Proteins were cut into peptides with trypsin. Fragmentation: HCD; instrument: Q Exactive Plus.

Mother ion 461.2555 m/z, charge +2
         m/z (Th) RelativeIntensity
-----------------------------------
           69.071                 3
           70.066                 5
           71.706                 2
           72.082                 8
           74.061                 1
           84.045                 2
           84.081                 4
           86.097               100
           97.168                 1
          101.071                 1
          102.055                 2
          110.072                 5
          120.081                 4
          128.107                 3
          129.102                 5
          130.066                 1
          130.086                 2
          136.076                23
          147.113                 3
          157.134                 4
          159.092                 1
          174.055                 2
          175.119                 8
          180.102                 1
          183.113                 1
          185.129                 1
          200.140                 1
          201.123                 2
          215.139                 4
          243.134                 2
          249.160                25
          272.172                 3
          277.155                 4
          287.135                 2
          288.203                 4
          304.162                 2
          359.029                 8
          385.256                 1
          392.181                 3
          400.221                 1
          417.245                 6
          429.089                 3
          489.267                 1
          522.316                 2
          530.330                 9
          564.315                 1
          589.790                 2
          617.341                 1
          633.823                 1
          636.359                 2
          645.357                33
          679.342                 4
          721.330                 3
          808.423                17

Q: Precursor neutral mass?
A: Multiplying (m/z − 1.00728) by 2 gives a neutral mass of 920.496 Da.

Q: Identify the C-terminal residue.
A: Residue: arginine (R).

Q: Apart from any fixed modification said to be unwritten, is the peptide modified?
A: No modification to report.

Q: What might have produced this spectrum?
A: {"IYDLIER": "99%"}

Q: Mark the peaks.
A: 84.045 = immonium E-H2O, 86.097 = immonium L/I, 102.055 = immonium E, 136.076 = immonium Y, 175.119 = y(1), 215.139 = int(IE-CO), 243.134 = int(IE), 249.160 = a(2), 277.155 = b(2), 287.135 = y(2)-NH3, 304.162 = y(2), 392.181 = b(3), 400.221 = y(3)-NH3, 417.245 = y(3), 530.330 = y(4), 645.357 = y(5), 808.423 = y(6)

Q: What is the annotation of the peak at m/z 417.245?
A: The signal at m/z 417.245 corresponds to y(3), namely the last 3 residues (IER), charge 1+.

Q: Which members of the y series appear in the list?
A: y1, y2, y3, y4, y5 and y6.